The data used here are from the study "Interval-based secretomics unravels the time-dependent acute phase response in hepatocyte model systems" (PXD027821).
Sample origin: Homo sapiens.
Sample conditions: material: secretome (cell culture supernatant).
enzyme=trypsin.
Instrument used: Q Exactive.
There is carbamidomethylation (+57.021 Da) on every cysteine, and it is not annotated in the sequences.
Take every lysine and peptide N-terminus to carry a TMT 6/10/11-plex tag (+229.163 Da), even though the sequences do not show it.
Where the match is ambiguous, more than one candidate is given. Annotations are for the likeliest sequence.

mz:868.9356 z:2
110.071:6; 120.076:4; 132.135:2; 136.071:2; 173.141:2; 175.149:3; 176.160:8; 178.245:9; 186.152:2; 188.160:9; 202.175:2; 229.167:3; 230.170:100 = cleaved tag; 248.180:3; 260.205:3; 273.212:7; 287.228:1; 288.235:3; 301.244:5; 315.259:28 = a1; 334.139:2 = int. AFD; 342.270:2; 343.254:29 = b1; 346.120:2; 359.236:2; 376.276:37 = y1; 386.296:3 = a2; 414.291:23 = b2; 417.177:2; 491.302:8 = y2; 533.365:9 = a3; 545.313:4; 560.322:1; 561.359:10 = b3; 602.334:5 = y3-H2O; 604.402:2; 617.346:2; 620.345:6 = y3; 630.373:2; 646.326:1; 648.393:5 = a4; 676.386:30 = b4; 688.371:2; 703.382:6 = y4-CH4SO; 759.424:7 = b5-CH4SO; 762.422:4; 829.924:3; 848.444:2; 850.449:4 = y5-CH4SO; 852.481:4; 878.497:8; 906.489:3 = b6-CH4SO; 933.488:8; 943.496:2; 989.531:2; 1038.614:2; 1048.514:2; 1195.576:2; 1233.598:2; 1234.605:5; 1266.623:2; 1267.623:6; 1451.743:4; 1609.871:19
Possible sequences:
#1 IAFDM[Oxidation]FM[Oxidation]EDK (prob. 99%)
Chemical formula: C72[13C]8H123N13[15N]2O23S2
Calculated mass: 1735.8567 Da
Error: -0.0 ppm
Backbone bonds with an ion: 7 of 9
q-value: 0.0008
Protein's organism: Homo sapiens
Measured neutral mass: 1735.857 Da
Order taken from the database: M5-M7